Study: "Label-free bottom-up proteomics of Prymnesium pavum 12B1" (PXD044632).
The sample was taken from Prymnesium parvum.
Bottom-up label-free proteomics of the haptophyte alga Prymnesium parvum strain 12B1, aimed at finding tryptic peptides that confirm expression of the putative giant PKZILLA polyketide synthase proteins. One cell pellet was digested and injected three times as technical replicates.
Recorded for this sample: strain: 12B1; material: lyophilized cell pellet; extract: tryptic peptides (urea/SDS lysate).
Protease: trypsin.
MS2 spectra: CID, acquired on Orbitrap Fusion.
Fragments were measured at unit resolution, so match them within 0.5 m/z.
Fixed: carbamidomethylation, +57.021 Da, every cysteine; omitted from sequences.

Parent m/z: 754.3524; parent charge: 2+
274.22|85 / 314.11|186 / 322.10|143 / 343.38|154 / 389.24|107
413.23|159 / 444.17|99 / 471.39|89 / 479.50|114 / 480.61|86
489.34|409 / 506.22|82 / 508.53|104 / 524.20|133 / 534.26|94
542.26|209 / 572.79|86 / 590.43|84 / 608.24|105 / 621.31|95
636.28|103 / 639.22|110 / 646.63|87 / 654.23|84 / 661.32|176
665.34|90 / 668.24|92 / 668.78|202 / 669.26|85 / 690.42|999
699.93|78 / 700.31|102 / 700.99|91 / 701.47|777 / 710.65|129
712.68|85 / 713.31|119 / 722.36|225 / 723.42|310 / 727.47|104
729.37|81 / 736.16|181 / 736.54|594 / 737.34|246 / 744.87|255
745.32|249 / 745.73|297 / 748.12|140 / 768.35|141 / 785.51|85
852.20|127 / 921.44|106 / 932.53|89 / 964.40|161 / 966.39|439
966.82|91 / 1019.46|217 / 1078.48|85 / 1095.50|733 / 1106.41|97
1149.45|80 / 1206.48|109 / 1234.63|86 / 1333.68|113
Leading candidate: AELVENESM[Oxidation]SQVR
Reliability: firm, 99%
Also possible: none found
Precursor mass error: -5.4 ppm
Share of listed intensity explained: 34%
Stretches of unproven order: A1-L3, N6-E7
Peak annotations: y2 = 274.22; b3 = 314.11; b4 = 413.23; y4 = 489.34; b5-H2O = 524.20; b5 = 542.26; y5 = 636.28; b6-NH3 = 639.22; y6 = 723.42; parent-H2O 2+ = 745.32; b7-NH3 = 768.35; b7 = 785.51; y8 = 966.39; b9 = 1019.46; y9-NH3 or a10 = 1078.48; y9 = 1095.50; b10 = 1106.41; b11 = 1234.63; b12 = 1333.68